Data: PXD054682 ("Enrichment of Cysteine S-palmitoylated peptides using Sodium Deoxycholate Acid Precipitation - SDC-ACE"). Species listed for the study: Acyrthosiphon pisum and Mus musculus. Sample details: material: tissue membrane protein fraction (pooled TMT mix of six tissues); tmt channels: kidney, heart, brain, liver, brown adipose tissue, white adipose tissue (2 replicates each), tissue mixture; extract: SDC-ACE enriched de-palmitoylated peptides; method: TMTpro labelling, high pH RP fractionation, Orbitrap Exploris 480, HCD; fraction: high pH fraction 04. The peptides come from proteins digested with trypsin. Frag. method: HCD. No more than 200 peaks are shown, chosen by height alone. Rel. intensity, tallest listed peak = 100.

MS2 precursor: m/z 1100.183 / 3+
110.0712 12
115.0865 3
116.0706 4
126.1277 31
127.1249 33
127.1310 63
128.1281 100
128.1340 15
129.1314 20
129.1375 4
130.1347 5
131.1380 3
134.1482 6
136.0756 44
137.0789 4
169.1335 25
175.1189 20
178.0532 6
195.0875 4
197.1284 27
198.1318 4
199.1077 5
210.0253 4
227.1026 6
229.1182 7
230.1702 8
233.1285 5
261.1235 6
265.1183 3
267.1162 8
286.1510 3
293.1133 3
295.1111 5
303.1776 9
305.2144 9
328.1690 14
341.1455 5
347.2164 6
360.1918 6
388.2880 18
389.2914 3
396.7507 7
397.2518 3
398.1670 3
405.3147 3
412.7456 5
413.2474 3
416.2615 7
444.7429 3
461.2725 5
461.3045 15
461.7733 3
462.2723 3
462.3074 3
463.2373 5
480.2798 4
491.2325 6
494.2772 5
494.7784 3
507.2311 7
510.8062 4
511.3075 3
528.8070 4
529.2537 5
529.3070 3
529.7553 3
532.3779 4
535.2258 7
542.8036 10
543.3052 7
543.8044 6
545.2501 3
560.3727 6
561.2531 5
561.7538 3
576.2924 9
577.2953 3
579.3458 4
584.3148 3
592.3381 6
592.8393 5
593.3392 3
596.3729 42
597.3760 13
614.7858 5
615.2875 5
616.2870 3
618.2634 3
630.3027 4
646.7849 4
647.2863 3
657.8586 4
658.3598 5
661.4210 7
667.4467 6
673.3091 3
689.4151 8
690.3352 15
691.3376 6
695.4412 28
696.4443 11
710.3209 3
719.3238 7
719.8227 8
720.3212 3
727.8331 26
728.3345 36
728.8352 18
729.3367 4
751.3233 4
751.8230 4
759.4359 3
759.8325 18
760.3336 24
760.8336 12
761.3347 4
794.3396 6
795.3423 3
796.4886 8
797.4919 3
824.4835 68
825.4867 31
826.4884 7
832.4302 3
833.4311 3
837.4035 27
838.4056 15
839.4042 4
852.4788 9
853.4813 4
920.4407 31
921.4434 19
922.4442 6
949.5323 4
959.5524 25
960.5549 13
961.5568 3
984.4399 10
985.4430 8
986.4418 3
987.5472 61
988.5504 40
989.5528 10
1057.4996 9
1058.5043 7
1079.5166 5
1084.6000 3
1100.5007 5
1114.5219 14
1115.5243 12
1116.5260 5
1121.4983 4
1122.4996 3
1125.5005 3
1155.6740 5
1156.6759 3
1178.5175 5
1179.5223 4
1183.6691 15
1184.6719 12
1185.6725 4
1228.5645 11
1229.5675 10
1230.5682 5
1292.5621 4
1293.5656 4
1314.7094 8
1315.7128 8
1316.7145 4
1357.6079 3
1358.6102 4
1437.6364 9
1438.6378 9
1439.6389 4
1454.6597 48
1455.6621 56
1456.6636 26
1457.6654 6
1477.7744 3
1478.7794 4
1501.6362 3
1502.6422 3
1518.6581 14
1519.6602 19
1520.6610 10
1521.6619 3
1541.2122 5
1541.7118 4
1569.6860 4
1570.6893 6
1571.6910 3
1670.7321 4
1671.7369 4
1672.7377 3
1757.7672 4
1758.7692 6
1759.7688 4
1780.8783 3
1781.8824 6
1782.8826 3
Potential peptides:
#1 YK(tmtpro)VEYPVMYSTDPENGHM(ox)FNC(cam)IQR, probability 99%
Modifications: a TMTpro tag on K2, oxidation on M18 and carbamidomethylation on C21
Chemical formula: C139[13C]7H217N35[15N]2O44S3
Calculated mass: 3297.5218 Da
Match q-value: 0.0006
Taxon: Mus musculus
Peak assignments:
y1 +R	175.1189
y2 +Q	303.1776
y3 +I	416.2615
y4 +C(cam)	576.2924
y5 +N	690.3352
y6 +F	837.4035
y7 +M(ox)	984.4399
y8 +H	1121.4983
y8(2+)	561.2531
y9 +G	1178.5175
y10 +N	1292.5621
y10(2+)	646.7849
y12 +PE	1518.6581
y12(2+)	759.8325
b2 +YK(tmtpro)	596.3729
b3 +V	695.4412
b4 +E	824.4835
b4(2+)	412.7456
b5 +Y	987.5472
b5(2+)	494.2772
b6 +P	1084.6000
b6(2+)	542.8036
b7 +V	1183.6691
b7(2+)	592.3381
b8 +M	1314.7094
b8(2+)	657.8586
b9 +Y	1477.7744
b11(2+) +ST	833.4311
b12 +D	1780.8783
y2-NH3	286.1510
y5-NH3	673.3091
y7-CH4SO	920.4407
y8-CH4SO	1057.4996
y8-CH4SO(2+)	529.2537
y9-CH4SO	1114.5219
y10-CH4SO	1228.5645
y10-CH4SO(2+)	614.7858
y11-CH4SO	1357.6079
y12-CH4SO	1454.6597
y12-NH3	1501.6362
y12-CH4SO(2+)	727.8331
y12-NH3(2+)	751.3233
y13-CH4SO	1569.6860
y14-CH4SO	1670.7321
y15-CH4SO	1757.7672
b2-NH3	579.3458
a3	667.4467
a4	796.4886
a5	959.5524
a7	1155.6740
internal PV-CO	169.1335
internal GH	195.0875
internal PV	197.1284
internal PE-CO	199.1077
internal PE	227.1026
internal VE	229.1182
internal YP-CO	233.1285
internal YP	261.1235
internal EY-CO	265.1183
internal MY-CO	267.1162
internal EY	293.1133
internal MY	295.1111
internal PVM	328.1690
internal PEN	341.1455
internal YPV	360.1918
internal PENG	398.1670
internal YPVM	491.2325
internal K(tmtpro)V	532.3779
internal PENGH	535.2258
internal K(tmtpro)VE	661.4210
imm. H	110.0712
imm. Y	136.0756
tag ion	305.2144
reporter ion	126.1277
reporter ion	127.1249
reporter ion	127.1310
reporter ion	128.1281
reporter ion	128.1340
reporter ion	129.1314
reporter ion	129.1375
reporter ion	130.1347
reporter ion	131.1380
reporter ion	134.1482
imm. Y iso1	137.0789
internal PV iso1	198.1318
b4(2+) iso1	413.2474
b5(2+) iso1	494.7784
y8-CH4SO(2+) iso1	529.7553
b6(2+) iso1	543.3052
b6(2+) iso2	543.8044
y8(2+) iso1	561.7538
y4 iso1	577.2953
b7(2+) iso1	592.8393
b7(2+) iso2	593.3392
b2 iso1	597.3760
y10-CH4SO(2+) iso1	615.2875
y10(2+) iso1	647.2863
b8(2+) iso1	658.3598
y5 iso1	691.3376
b3 iso1	696.4443
y12-CH4SO(2+) iso1	728.3345
y12-CH4SO(2+) iso2	728.8352
y12-CH4SO(2+) iso3	729.3367
y12-NH3(2+) iso1	751.8230
y12(2+) iso1	760.3336
y12(2+) iso2	760.8336
y12(2+) iso3	761.3347
a4 iso1	797.4919
b4 iso1	825.4867
b4 iso2	826.4884
y6 iso1	838.4056
y6 iso2	839.4042
y7-CH4SO iso1	921.4434
y7-CH4SO iso2	922.4442
a5 iso1	960.5549
a5 iso2	961.5568
y7 iso1	985.4430
y7 iso2	986.4418
b5 iso1	988.5504
b5 iso2	989.5528
y8-CH4SO iso1	1058.5043
y9-CH4SO iso1	1115.5243
y9-CH4SO iso2	1116.5260
y8 iso1	1122.4996
a7 iso1	1156.6759
y9 iso1	1179.5223
b7 iso1	1184.6719
b7 iso2	1185.6725
y10-CH4SO iso1	1229.5675
y10-CH4SO iso2	1230.5682
y10 iso1	1293.5656
b8 iso1	1315.7128
b8 iso2	1316.7145
y11-CH4SO iso1	1358.6102
y12-CH4SO iso1	1455.6621
y12-CH4SO iso2	1456.6636
y12-CH4SO iso3	1457.6654
b9 iso1	1478.7794
y12-NH3 iso1	1502.6422
y12 iso1	1519.6602
y12 iso2	1520.6610
y12 iso3	1521.6619
y13-CH4SO iso1	1570.6893
y13-CH4SO iso2	1571.6910
y14-CH4SO iso1	1671.7369
y14-CH4SO iso2	1672.7377
y15-CH4SO iso1	1758.7692
y15-CH4SO iso2	1759.7688
b12 iso1	1781.8824
b12 iso2	1782.8826